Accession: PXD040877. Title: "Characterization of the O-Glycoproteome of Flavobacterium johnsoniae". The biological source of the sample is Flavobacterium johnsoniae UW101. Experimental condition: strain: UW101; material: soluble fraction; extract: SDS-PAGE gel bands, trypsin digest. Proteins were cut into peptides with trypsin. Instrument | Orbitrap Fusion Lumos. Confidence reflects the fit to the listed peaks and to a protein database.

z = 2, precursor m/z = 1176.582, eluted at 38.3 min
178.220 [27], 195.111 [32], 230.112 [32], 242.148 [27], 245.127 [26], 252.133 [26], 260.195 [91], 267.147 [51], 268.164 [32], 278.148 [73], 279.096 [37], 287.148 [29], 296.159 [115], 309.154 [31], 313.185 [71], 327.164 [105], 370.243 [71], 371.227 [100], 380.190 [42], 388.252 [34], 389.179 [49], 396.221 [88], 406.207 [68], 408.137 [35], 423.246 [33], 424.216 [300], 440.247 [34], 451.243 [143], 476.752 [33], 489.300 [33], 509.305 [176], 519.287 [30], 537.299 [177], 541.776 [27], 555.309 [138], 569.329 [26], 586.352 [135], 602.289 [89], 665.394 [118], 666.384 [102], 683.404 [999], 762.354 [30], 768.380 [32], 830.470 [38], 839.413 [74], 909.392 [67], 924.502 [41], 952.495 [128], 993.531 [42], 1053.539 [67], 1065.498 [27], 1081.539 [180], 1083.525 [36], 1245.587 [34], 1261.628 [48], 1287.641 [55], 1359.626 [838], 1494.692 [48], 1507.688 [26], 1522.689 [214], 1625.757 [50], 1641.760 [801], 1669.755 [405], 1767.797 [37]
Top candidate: FFRPGYAIEYDYFPPTQLK
Confidence in the match: 99%
Modifications: none | Formula: C116H158N24O29 | Intensity explained: 82% | Protein match: tRNA uridine 5-carboxymethylaminomethyl modification enzyme MnmG (mnmG, A5FL86) | Residues: 335-353
Fragment matches:
195.111: internal-PP
230.112: internal-TQ
242.148: internal-QL
245.127: internal-FP
260.195: y2
267.147: a2
278.148: internal-PPT-H2O
279.096: internal-YD
296.159: internal-PPT
309.154: internal-PTQ-H2O
327.164: internal-PTQ
370.243: y3-H2O
371.227: y3-NH3
388.252: y3
389.179: internal-PGYA
408.137: internal-EYD
423.246: a3
424.216: internal-PPTQ
440.247: internal-PTQL
451.243: b3
489.300: y4
537.299: internal-PPTQL
569.329: y5-NH3
586.352: y5
665.394: y6-H2O
666.384: y6-NH3
683.404: y6
768.380: b6
830.470: y7
839.413: b7
924.502: a8
952.495: b8
993.531: y8
1053.539: a9
1081.539: b9
1359.626: b11
1494.692: a12
1522.689: b12
1641.760: a13
1669.755: b13